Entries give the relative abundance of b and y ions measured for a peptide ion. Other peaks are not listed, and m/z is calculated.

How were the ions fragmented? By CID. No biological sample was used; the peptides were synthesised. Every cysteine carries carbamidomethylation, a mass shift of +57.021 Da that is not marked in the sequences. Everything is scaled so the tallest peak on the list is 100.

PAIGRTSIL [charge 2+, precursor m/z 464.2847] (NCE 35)
759.472   100 y7
398.737   71 b8^2
646.388   58 y6
169.097   41 b2
796.468   26 b8
830.509   26 y8
683.383   25 b7
342.195   23 b7^2
282.181   12 b3
245.186   5 y2
495.304   5 b5
380.240   4 y7^2
589.367   3 y5
596.352   3 b6
415.758   2 y8^2
433.266   2 y4
132.102   1 y1
339.203   1 b4

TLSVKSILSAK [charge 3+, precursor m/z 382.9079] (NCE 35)
466.792   100 y9^2
215.139   16 b2
365.229   8 b7^2
418.266   7 y4
305.182   5 y3
373.742   3 y7^2
523.334   3 y10^2
423.276   2 y8^2
618.382   2 y6

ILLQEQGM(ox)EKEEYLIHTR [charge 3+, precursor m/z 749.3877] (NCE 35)
1010.494   100 y16^2
953.952   41 y15^2
889.923   40 y14^2
722.853   35 b12^2
732.861   35 y11^2
825.401   16 y13^2
526.310   15 y4
761.372   13 y12^2
804.385   13 b13^2
639.394   12 y5
725.419   11 b6
413.226   10 y3
659.344   10 y10^2
802.457   10 y6
1060.542   9 y8
917.469   8 b15^2
985.998   8 b16^2
658.332   7 b11^2
931.500   7 y7
860.927   6 b14^2
227.175   5 b2
401.732   5 y6^2
594.822   5 y9^2
597.361   5 b5
1058.519   5 b9
276.167   4 y2
466.253   4 y7^2
1067.036   4 y17^2
340.259   3 b3
593.810   3 b10^2
782.441   3 b7
929.476   3 b8
468.318   2 b4
530.775   2 y8^2
1186.614   2 b10
1188.637   1 y9
1317.680   1 y10
1444.699   1 b12

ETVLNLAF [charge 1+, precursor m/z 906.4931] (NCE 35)
741.414   100 b7
670.377   54 b6
577.334   13 y5
557.293   11 b5
464.250   5 y4

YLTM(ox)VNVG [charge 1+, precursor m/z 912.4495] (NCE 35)
837.417   100 b7
624.306   17 b5
738.349   15 b6
636.302   5 y6
525.238   2 b4
535.254   1 y5

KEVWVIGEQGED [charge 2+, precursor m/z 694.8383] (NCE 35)
755.445   100 b6
634.231   68 y6
747.316   57 y7
642.361   52 b5
628.320   30 b11^2
846.384   21 y8
543.293   18 b4
1032.463   17 y9
941.509   16 b8
1069.568   14 b9
357.213   10 b3
448.167   10 y4
812.466   6 b7
1126.589   5 b10
258.145   3 b2
577.210   3 y5
320.109   2 y3
563.798   2 b10^2
1131.532   2 y10
535.287   1 b9^2

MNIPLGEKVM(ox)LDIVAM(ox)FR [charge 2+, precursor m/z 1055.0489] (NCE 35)
875.965   100 y15^2
752.412   25 y6
982.539   20 b9
1226.627   20 y10
1357.685   20 b12
867.439   15 y7
932.507   15 y16^2
980.523   15 y8
1127.559   15 y9
1354.722   15 y11
540.260   10 y4
639.328   10 y5
755.376   10 b7
1540.786   10 y13
1750.923   10 y15
770.897   5 y13^2
883.471   5 b8
967.993   5 b17^2
989.529   5 y17^2
1470.770   5 b13
1569.838   5 b14

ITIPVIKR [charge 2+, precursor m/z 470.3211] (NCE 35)
612.419   100 y5
363.255   28 y6^2
306.713   17 y5^2
725.503   13 y6
413.779   9 y7^2
215.139   7 b2
826.551   4 y7
175.119   3 y1
416.298   3 y3
515.366   3 y4
765.523   2 b7

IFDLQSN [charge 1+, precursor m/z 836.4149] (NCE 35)
617.329   100 b5
704.361   51 b6
376.187   32 b3
489.271   21 b4
461.235   20 y4
348.151   18 y3
576.262   15 y5
723.331   4 y6
261.160   3 b2

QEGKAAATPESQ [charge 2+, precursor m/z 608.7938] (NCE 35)
460.204   100 y4
561.251   43 y5
757.384   40 b8
535.759   21 b11^2
656.336   14 b7
1070.511   12 b11
585.299   11 b6
544.765   9 y11^2
234.108   8 y2
632.289   8 y6
983.479   7 b10
703.326   6 y7
959.479   6 y10
774.363   5 y8
258.108   3 b2
443.225   3 b4
480.243   3 y10^2
514.262   3 b5
451.733   2 y9^2
492.243   2 b10^2
902.458   2 y9